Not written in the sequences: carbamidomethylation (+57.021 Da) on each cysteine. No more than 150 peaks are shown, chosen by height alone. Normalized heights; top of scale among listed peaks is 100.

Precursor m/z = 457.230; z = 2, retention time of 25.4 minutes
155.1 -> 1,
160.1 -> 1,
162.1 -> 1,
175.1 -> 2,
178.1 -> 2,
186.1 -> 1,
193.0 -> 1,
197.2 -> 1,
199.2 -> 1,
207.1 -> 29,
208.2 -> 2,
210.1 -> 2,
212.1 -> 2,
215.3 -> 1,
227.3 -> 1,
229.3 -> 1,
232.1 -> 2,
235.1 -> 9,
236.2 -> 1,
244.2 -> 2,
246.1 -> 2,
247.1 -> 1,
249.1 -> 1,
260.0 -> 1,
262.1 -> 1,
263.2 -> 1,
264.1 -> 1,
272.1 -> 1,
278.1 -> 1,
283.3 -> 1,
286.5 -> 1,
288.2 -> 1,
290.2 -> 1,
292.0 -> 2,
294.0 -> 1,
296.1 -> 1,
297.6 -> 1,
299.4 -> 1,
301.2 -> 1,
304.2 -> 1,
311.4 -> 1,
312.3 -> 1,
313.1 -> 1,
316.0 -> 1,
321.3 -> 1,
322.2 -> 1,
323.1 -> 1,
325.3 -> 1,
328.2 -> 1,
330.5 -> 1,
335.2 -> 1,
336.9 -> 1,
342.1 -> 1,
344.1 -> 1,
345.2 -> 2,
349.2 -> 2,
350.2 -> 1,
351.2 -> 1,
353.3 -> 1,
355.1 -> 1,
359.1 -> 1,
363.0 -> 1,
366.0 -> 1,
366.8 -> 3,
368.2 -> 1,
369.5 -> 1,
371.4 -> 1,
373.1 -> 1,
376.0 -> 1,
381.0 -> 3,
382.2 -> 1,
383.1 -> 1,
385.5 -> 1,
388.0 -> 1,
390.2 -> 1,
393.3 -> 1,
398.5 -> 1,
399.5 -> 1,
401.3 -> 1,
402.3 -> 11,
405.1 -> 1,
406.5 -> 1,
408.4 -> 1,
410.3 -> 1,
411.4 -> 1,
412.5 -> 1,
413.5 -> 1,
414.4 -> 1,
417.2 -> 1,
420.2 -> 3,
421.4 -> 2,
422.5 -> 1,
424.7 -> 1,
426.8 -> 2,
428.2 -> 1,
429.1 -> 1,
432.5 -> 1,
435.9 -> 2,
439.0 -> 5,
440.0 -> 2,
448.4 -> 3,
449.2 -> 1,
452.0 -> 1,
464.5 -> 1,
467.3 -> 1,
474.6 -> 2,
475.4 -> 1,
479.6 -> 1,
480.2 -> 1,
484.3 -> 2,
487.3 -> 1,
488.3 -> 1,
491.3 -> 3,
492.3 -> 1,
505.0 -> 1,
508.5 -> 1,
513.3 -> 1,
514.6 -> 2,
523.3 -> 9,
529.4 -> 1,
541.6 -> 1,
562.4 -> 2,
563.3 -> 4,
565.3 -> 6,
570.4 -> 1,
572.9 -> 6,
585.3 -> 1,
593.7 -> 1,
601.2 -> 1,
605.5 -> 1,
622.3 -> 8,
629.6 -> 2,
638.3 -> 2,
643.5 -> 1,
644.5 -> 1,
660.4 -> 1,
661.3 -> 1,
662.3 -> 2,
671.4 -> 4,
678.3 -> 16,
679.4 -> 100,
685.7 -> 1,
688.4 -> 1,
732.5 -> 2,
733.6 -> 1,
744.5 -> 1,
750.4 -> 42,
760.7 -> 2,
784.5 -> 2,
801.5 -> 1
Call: YAGGYGIGR [confident]
Mods: none | Formula: C41H60N12O12 | Theoretical neutral mass: 912.4454 Da | Share of listed intensity explained: 55% | Bond coverage: 7 of 8
Marked peaks: y1 175.1 | a2 207.1 | b2 235.1 | y3 345.2 | b4 349.2 | y4 402.3 | precursor-H2O^2 448.4 | a5 484.3 | y5 565.3 | y6 622.3 | y7-NH3 662.3 | y7 679.4 | y8 750.4

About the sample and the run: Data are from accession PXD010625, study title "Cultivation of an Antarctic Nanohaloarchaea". Experimental condition: run type: fraction series; organism: Candidatus Nanohaloarchaeum antarcticus with Halorubrum lacusprofundi (enrichment co-culture); material: cells (whole cell protein extract); extract: SDS-PAGE gel slice, in-gel trypsin digest; fraction: gel slice above 315 kDa. The digestion used trypsin. The instrument in this experiment was Orbitrap Fusion Lumos. The fragment scans are low resolution (about ±0.5 m/z).